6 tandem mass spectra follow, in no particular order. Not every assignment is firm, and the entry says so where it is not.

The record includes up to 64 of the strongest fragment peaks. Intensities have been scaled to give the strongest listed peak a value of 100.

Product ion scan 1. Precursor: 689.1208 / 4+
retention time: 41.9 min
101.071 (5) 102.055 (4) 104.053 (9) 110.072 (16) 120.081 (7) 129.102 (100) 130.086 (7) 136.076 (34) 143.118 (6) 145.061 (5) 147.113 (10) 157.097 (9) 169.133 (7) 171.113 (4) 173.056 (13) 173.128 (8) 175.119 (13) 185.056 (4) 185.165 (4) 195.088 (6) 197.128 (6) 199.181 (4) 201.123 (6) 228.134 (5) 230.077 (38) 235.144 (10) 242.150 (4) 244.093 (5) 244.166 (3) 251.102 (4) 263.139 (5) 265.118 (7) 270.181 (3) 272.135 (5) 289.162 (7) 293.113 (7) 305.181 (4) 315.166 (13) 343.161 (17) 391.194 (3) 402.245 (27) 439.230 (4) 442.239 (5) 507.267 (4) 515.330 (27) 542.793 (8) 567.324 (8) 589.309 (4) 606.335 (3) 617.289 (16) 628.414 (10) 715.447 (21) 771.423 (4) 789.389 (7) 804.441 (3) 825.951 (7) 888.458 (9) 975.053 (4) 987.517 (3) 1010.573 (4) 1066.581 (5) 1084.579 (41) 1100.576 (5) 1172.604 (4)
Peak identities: 147.11 [y1], 305.18 [y3], 442.24 [y4], 589.31 [y5], 789.39 [y7], 888.46 [y8], 987.52 [y9], 1084.58 [y10], 542.79 [y10(2+)], 825.95 [y15(2+)], 975.05 [y18(2+)], 1010.57 [y19(2+)], 804.44 [y22(3+)], 173.06 [b2], 230.08 [b3], 343.16 [b4], 129.10 [y1-18], 130.09 [y1-17], 145.06 [a2], 315.17 [a4], 228.13 [int. GGL], 242.15 [int. AGL], 270.18 [int. GLV], 439.23 [int. PNNL], 567.32 [int. PNNLK], 102.06 [E immonium], 110.07 [H immonium], 120.08 [F immonium], 136.08 [Y immonium]
Peptide call: DGGLVYEAGLKPNNLKPVVAEFHGTK (confident)

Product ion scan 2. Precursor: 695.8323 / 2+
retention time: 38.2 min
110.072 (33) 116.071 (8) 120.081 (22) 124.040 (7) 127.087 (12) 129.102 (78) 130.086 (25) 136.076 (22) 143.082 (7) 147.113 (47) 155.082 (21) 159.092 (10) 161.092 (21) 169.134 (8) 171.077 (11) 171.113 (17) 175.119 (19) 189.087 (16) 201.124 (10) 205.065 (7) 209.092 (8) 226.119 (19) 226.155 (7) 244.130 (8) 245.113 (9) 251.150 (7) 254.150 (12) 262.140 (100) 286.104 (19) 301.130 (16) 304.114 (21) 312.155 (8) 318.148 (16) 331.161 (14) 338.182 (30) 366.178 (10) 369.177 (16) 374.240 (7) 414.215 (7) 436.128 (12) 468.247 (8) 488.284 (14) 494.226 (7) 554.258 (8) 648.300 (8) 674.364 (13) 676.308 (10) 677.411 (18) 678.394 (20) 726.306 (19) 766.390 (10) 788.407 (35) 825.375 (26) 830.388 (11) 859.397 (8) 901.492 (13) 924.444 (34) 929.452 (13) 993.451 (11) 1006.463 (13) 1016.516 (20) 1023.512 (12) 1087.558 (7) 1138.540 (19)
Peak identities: 147.11 [y1], 374.24 [y3], 488.28 [y4], 674.36 [y5], 788.41 [y6], 901.49 [y7], 1016.52 [y8], 1087.56 [y9], 189.09 [b2], 304.11 [b3], 129.10 [y1-18], 130.09 [y1-17], 171.08 [b2-18], 286.10 [b3-18], 161.09 [a2], 414.22 [int. INW], 159.09 [W immonium]
Peptide call: TSDAN(deam)INWNNLK (confident)

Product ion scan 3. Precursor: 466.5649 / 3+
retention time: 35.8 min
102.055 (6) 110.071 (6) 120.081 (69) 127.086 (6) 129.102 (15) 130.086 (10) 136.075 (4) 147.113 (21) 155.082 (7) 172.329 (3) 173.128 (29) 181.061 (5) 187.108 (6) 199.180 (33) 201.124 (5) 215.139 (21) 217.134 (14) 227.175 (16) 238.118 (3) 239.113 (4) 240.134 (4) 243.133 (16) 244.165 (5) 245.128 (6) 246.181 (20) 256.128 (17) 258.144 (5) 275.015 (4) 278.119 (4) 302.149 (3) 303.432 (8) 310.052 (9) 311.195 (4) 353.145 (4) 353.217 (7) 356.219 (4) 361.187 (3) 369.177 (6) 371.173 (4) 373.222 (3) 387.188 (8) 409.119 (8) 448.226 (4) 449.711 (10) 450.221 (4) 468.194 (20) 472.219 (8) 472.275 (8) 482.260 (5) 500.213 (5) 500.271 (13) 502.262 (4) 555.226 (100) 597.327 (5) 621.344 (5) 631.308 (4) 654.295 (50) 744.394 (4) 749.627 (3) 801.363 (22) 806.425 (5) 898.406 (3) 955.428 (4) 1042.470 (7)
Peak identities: 147.11 [y1], 246.18 [y2], 468.19 [y3], 555.23 [y4], 278.12 [y4(2+)], 654.30 [y5], 801.36 [y6], 449.71 [y7(2+)], 955.43 [y8], 1042.47 [y9], 227.18 [b2], 356.22 [b3], 500.27 [b5], 597.33 [b6], 744.39 [b7], 129.10 [y1-18], 130.09 [y1-17], 482.26 [b5-18], 199.18 [a2], 472.28 [a5], 127.09 [int. GP-28], 155.08 [int. GP], 187.11 [int. VS], 215.14 [int. LE-28], 217.13 [int. PF-28], 243.13 [int. LE], 245.13 [int. PF], 302.15 [int. GPF], 310.05 [int. SC(cys)], 387.19 [int. LESG], 409.12 [int. VSC(cys)], 102.06 [E immonium], 120.08 [F immonium]
Peptide call: ILESGPFVSC(cys)VK (probable)

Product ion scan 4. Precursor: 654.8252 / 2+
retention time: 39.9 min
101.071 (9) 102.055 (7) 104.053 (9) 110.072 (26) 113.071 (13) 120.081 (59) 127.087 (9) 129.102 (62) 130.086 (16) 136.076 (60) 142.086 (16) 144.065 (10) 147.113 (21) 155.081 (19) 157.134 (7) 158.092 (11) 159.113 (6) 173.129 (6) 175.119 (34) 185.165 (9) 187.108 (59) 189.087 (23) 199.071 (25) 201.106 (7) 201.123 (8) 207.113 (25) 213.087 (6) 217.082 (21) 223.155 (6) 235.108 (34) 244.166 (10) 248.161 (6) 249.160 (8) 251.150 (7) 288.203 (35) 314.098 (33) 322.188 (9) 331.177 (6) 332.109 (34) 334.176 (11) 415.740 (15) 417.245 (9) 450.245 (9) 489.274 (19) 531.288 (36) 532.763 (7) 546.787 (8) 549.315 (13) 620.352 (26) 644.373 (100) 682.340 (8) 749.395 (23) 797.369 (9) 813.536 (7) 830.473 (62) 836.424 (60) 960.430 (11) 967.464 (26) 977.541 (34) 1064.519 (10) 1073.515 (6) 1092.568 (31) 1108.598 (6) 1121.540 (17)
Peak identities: 175.12 [y1], 288.20 [y2], 417.25 [y3], 531.29 [y4], 644.37 [y5], 830.47 [y6], 415.74 [y6(2+)], 977.54 [y7], 489.27 [y7(2+)], 1092.57 [y8], 546.79 [y8(2+)], 217.08 [b2], 332.11 [b3], 158.09 [y1-17], 199.07 [b2-18], 314.10 [b3-18], 189.09 [a2], 334.18 [int. FK(cm)], 102.06 [E immonium], 120.08 [F immonium]
Peptide call: DTDFK(cm)LNELR (likely)

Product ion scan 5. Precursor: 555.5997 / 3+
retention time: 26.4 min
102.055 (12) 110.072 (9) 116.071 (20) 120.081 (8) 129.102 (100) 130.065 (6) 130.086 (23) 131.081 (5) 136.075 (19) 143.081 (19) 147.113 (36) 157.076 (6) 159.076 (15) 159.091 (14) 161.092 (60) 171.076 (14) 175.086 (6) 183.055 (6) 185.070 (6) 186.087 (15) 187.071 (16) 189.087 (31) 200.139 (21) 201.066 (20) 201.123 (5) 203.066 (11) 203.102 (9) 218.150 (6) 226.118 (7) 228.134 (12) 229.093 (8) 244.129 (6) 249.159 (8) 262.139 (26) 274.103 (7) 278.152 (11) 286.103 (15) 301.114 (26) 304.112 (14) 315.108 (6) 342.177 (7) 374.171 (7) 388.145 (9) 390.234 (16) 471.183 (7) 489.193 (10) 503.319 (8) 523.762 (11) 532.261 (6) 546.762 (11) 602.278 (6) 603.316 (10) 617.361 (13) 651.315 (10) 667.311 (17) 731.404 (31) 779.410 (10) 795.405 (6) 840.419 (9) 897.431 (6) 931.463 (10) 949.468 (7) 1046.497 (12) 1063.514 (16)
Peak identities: 147.11 [y1], 262.14 [y2], 390.23 [y3], 503.32 [y4], 617.36 [y5], 731.40 [y6], 949.47 [y7], 1063.51 [y8], 532.26 [y8(2+)], 189.09 [b2], 304.11 [b3], 489.19 [b5], 602.28 [b6], 129.10 [y1-18], 130.09 [y1-17], 244.13 [y2-18], 931.46 [y7-18], 1046.50 [y8-17], 171.08 [b2-18], 286.10 [b3-18], 471.18 [b5-18], 161.09 [a2], 159.08 [int. DA-28], 186.09 [int. AN], 187.07 [int. DA], 200.14 [int. NI-28], 203.07 [int. SD], 228.13 [int. NI], 229.09 [int. NN], 274.10 [int. SDA], 301.11 [int. DAN], 342.18 [int. NIN], 388.15 [int. SDAN], 159.09 [W immonium]
Peptide call: TSDANINW(diox)NNLKDK (probable)

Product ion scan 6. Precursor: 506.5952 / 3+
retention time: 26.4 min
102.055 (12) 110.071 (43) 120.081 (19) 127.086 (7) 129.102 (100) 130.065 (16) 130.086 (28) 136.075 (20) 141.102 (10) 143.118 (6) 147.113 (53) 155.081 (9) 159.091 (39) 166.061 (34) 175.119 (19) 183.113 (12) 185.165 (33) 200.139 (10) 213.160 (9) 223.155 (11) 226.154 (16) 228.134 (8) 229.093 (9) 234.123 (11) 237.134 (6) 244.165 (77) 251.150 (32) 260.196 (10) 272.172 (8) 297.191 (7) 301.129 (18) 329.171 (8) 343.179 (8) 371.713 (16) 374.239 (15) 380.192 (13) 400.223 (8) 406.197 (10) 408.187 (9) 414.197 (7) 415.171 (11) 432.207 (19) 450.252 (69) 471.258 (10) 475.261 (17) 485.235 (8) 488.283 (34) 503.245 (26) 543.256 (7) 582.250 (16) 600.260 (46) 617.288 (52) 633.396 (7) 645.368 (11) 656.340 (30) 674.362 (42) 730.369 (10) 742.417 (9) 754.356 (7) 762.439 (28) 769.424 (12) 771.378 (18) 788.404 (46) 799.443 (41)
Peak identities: 147.11 [y1], 260.20 [y2], 374.24 [y3], 488.28 [y4], 674.36 [y5], 788.40 [y6], 432.21 [b4], 503.25 [b5], 617.29 [b6], 730.37 [b7], 129.10 [y1-18], 130.09 [y1-17], 471.26 [y4-17], 329.17 [y5-17(2+)], 771.38 [y6-17], 414.20 [b4-18], 485.24 [b5-18], 600.26 [b6-17], 415.17 [int. NWN], 159.09 [W immonium]
Peptide call: KTSDANINWNNLK (confident)

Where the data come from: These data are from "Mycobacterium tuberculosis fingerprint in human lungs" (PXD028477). Species in the dataset: Homo sapiens and Mycobacterium tuberculosis H37Rv. Proof-of-concept study testing whether pulmonary tuberculosis can be diagnosed from exhaled breath condensate (EBC) by detecting Mycobacterium tuberculosis lipids, lipoarabinomannan and proteins. Label-free proteomics compared individual EBCs from smear-positive adult TB patients and culture- or smear-positive children with healthy adults, healthy children and adults with bacterial pneumonia, and followed some children during anti-TB treatment. The protease here was trypsin. Note that the instrument was Q Exactive HF-X.